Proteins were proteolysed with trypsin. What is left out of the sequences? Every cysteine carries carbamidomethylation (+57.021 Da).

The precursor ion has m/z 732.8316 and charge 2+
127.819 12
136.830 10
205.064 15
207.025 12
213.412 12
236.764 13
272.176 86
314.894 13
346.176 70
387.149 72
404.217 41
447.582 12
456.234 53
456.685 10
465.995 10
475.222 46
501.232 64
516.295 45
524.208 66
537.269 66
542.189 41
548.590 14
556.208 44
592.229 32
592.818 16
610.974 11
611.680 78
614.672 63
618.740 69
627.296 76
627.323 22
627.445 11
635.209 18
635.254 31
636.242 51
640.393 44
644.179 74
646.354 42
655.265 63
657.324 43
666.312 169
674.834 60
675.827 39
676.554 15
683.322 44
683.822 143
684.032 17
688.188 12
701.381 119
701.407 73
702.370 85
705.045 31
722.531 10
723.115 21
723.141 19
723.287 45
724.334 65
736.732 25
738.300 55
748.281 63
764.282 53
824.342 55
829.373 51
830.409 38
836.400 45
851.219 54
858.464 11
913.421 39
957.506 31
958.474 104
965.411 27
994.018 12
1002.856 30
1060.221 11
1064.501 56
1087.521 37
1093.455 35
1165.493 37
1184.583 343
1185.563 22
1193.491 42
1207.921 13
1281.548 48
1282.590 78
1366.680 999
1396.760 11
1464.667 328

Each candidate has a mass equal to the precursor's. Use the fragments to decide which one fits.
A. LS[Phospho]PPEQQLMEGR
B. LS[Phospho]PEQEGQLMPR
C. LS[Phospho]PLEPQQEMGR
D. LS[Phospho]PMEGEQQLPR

B

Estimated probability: 0.99
Peak identities: y2+ = 272.176, int. EQE = 387.149, y4+ = 516.295, b5-H3PO4+ = 537.269, y11-H3PO4++ = 627.296, y5-NH3+ = 627.323, b5+ = 635.254, b6-H3PO4+ = 666.312, y6+ = 701.381, b6+ = 764.282, y7+ = 830.409, y8+ = 958.474, y9+ = 1087.521, a10+ = 1165.493, y10+ = 1184.583, b10+ = 1193.491